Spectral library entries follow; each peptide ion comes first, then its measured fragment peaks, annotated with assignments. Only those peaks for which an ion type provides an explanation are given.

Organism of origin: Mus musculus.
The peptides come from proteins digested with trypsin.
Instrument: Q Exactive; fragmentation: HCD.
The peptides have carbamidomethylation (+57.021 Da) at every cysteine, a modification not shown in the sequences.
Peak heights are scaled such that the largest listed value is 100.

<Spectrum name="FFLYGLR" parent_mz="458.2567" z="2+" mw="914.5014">
<Mz>86.096 120.080 136.075 158.091 175.118 267.148 295.142 328.197 345.223 508.285 604.342 621.369 768.436</Mz>
<intensity>34.2 100.0 6.0 4.2 13.2 37.7 13.3 6.4 9.8 24.8 5.1 43.1 10.5</intensity>
<ion>"imm. L/I" "imm. F" "imm. Y" "y1-17" "y1" "a2" "b2" "y3-17" "y3" "y4" "y5-17" "y5" "y6"</ion>
</Spectrum>
Assignment confidence: very strong, 99%

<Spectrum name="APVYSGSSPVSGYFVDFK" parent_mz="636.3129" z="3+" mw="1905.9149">
<Mz>136.075 147.112 169.096 294.180 308.123 362.170 409.208 508.276 655.343 731.334 749.343 875.426 962.461</Mz>
<intensity>100.0 61.2 17.1 47.9 27.2 16.6 32.3 23.4 37.7 61.1 34.3 27.2 55.6</intensity>
<ion>"imm. Y" "y1" "b2" "y2" "YSG internal" "FVD internal" "y3" "y4" "y5" "b8-18" "b8" "y7" "y8"</ion>
</Spectrum>
Assignment confidence: very strong, 99%

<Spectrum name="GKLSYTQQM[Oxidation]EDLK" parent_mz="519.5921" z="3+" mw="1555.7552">
<Mz>129.102 130.086 136.075 147.112 186.123 260.196 281.197 299.206 504.266 549.302 651.301 762.333</Mz>
<intensity>100.0 30.9 77.6 43.4 18.8 38.3 10.2 9.4 10.7 11.7 17.4 10.1</intensity>
<ion>"y1-18" "y1-17" "imm. Y" "y1" "b2" "y2" "b3-18" "b3" "y4" "b5" "y5" "y6-17"</ion>
</Spectrum>
Assignment confidence: very strong, 99%